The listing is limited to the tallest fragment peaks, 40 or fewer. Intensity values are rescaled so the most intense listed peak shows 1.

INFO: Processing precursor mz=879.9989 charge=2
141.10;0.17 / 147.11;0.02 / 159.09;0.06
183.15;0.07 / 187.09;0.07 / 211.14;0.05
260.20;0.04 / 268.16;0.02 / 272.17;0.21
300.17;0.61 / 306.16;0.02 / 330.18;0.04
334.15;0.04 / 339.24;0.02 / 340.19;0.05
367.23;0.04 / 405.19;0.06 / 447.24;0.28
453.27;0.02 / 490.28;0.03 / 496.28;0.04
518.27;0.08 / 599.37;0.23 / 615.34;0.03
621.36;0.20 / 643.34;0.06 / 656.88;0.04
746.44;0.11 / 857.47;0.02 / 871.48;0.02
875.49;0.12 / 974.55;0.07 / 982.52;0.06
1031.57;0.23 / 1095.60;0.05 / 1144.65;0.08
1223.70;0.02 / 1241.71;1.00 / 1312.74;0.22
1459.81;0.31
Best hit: LWFAPLGVEFPLEIK (0.99)
Chemical formula: C89H131N17O20
Precursor error: +4.3 ppm
Explained intensity: 91%
Cleavages seen: 11 of 14
Precursor neutral mass: 1757.983 Da
Marked peaks: 147.11 -> y1; 260.20 -> y2; 599.37 -> y5; 746.44 -> y6; 875.49 -> y7; 974.55 -> y8; 1031.57 -> y9; 1144.65 -> y10; 1241.71 -> y11; 621.36 -> y11^2; 1312.74 -> y12; 656.88 -> y12^2; 1459.81 -> y13; 300.17 -> b2; 447.24 -> b3; 518.27 -> b4; 857.47 -> y7-H2O; 1223.70 -> y11-H2O; 272.17 -> a2; 490.28 -> a4; 871.48 -> p-NH3^2; 183.15 -> internal PL-CO; 211.14 -> internal PL; 268.16 -> internal PLG; 306.16 -> internal WF-CO; 334.15 -> internal WF; 340.19 -> internal PLE; 367.23 -> internal PLGV; 405.19 -> internal WFA; 453.27 -> internal PLEI; 496.28 -> internal PLGVE; 643.34 -> internal PLGVEF; 159.09 -> imm(W)

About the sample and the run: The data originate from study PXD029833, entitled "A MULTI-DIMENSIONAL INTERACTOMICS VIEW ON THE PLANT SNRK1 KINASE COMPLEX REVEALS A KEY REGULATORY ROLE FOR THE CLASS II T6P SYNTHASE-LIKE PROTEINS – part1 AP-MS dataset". Species: Arabidopsis thaliana. For digestion, trypsin was used.